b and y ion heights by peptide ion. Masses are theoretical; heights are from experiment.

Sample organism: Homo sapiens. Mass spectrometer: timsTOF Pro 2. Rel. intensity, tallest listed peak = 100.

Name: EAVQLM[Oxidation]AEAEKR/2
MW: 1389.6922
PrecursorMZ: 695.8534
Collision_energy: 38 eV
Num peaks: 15
300.155 65 b3
303.214 50 y2
428.214 75 b4
432.257 100 y3
503.294 70 y4
541.298 41 b5
632.336 37 y5
688.333 59 b6
703.373 72 y6
759.371 56 b7
850.409 9 y7
963.493 33 y8
1091.551 90 y9
1190.620 18 y10
1216.588 37 b11

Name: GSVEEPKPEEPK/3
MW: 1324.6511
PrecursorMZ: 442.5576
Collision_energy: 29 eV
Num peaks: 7
412.729 68 y7++
541.772 100 y9++
591.306 92 y10++
599.304 97 y5
727.362 73 b7
727.398 72 y6
824.451 9 y7

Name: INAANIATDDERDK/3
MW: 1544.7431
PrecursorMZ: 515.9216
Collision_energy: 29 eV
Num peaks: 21
299.171 39 b3
331.659 33 y5++
370.208 27 b4
418.241 21 y3
475.215 28 y8++
484.251 52 b5
531.757 35 y9++
547.283 26 y4
588.778 30 y10++
597.336 15 b6
624.297 42 y11++
659.815 88 y12++
662.310 18 y5
700.326 38 b13++
716.837 100 y13++
777.337 51 y6
878.385 50 y7
949.422 36 y8
1062.506 14 y9
1176.549 26 y10
1247.586 25 y11

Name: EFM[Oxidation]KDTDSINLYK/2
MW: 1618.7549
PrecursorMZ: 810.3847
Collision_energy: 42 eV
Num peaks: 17
310.176 100 y2
423.260 60 y3
424.154 35 b3
537.303 28 y4
667.276 51 b5
737.419 41 y6
768.323 30 b6
852.446 28 y7
883.350 24 b7
953.494 30 y8
970.382 54 b8
1068.521 25 y9
1083.466 29 b9
1196.616 30 y10
1197.509 23 b10
1310.593 29 b11
1343.651 25 y11

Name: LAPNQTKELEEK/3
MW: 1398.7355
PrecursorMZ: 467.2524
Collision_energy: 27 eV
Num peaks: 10
276.155 49 y2
518.282 47 y4
559.788 42 y9++
608.314 100 y10++
643.833 52 y11++
647.325 40 y5
775.420 29 y6
876.467 50 y7
1004.526 35 y8
1118.569 50 y9

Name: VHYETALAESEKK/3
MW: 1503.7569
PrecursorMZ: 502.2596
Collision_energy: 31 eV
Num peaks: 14
275.208 10 y2
346.185 65 y6++
400.198 34 b3
491.282 53 y4
529.241 42 b4
620.325 47 y5
630.288 49 b5
691.362 100 y6
701.325 47 b6
804.446 36 y7
814.409 49 b7
885.446 98 b8
976.531 15 y9
1230.564 41 b11

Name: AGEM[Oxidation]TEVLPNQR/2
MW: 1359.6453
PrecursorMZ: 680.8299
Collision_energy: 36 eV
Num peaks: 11
258.108 100 b3
405.144 62 b4
514.273 69 y4
627.357 52 y5
635.234 35 b6
726.426 32 y6
734.303 41 b7
847.387 49 b8
855.468 48 y7
956.516 49 y8
1186.541 19 b11

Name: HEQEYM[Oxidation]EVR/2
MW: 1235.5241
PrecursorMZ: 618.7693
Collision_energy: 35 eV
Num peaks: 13
267.109 48 b2
274.187 36 y2
395.167 58 b3
403.230 60 y3
524.210 50 b4
550.265 73 y4
687.273 30 b5
713.329 100 y5
834.309 50 b6
842.371 38 y6
963.351 81 b7
970.430 70 y7
1099.472 66 y8

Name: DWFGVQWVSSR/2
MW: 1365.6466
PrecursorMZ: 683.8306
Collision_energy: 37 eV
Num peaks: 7
449.182 38 b3
605.272 64 b5
634.331 59 y5
762.389 36 y6
861.458 100 y7
918.479 84 y8
1065.548 35 y9

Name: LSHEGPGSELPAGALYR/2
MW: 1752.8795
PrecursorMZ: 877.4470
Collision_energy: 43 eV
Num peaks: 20
338.182 41 y2
451.266 52 y3
467.225 100 b4
522.303 26 y4
524.246 30 b5
579.325 53 y5
650.362 40 y6
678.321 20 b7
747.415 93 y7
765.353 61 b8
860.499 36 y8
989.541 32 y9
1007.479 72 b10
1076.573 14 y10
1104.532 53 b11
1230.648 45 y12
1232.591 7 b13
1287.669 65 y13
1303.628 25 b14
1416.712 31 y14

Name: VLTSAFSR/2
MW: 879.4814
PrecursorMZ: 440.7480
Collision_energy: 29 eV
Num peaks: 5
409.219 32 y3
480.257 36 y4
567.289 51 y5
668.336 100 y6
781.420 36 y7